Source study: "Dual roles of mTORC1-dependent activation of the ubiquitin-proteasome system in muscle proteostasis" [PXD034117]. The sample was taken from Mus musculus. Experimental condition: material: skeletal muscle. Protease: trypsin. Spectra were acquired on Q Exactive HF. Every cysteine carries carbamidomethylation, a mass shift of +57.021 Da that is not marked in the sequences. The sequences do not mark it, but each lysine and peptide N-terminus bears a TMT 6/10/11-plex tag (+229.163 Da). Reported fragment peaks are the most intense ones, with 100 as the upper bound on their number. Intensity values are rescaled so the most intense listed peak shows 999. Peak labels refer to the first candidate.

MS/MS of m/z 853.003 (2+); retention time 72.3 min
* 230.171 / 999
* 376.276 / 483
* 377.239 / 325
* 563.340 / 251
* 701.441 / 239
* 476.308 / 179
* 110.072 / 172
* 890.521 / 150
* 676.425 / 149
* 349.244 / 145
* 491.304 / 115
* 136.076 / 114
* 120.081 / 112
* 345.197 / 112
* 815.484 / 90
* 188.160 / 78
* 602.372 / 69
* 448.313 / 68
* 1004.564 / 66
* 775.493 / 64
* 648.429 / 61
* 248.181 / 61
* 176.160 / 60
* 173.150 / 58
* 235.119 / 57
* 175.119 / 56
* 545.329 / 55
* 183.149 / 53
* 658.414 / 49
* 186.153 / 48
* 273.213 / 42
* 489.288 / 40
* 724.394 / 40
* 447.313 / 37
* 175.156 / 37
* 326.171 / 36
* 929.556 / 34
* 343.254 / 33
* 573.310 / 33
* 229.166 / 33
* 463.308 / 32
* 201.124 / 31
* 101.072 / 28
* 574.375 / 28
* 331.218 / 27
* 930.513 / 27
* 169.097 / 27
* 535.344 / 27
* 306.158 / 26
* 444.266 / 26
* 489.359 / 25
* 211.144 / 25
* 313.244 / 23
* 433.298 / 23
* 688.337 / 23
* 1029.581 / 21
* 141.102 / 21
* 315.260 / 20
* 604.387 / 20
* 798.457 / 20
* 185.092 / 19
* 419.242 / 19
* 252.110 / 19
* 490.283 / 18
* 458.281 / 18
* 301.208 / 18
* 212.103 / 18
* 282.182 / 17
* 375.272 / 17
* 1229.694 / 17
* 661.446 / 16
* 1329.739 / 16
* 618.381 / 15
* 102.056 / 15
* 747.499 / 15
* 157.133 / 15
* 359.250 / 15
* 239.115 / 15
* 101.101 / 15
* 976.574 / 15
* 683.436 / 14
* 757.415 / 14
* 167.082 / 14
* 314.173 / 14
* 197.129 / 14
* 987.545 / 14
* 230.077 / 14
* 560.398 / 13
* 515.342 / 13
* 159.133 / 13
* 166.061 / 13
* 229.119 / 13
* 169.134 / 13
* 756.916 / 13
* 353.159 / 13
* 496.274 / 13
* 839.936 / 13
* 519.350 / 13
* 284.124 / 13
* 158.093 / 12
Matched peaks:
ion	m/z
F immonium	120.081
internal-PI-CO	183.149
internal-SL	201.124
internal-PI	211.144
internal-NP	212.103
internal-ID	229.119
internal-DN	230.077
intact tag	230.171
internal-PID	326.171
a1	349.244
y1-NH3	359.250
y1	376.276
b1	377.239
a2	448.313
b2	476.308
y2	491.304
a3	535.344
b3-H2O	545.329
b3	563.340
y3	604.387
a4	648.429
b4-H2O	658.414
b4	676.425
y4-H2O	683.436
y4	701.441
a5	747.499
b5	775.493
y5-NH3	798.457
y5	815.484
b6	890.521
y6	930.513
a7	976.574
b7-NH3	987.545
b7	1004.564
y7	1029.581
y9	1229.694
b10	1329.739
First choice: FVSLVDNPIDK
Estimated confidence: very strong, 99%
Mods: only the fixed ones; Elemental formula: C73[13C]8H131N15[15N]2O22; Intensity explained: 67%; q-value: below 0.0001; Protein's organism: Mus musculus; Measured neutral mass: 1703.991 Da; Order not shown by the fragments: none
Another precursor seems to contribute: DIDDLELTLAK/2 at m/z 852.50, with y2 447.313, b2 458.281, y3 560.398, b3 573.310, y4 661.446, b4 688.337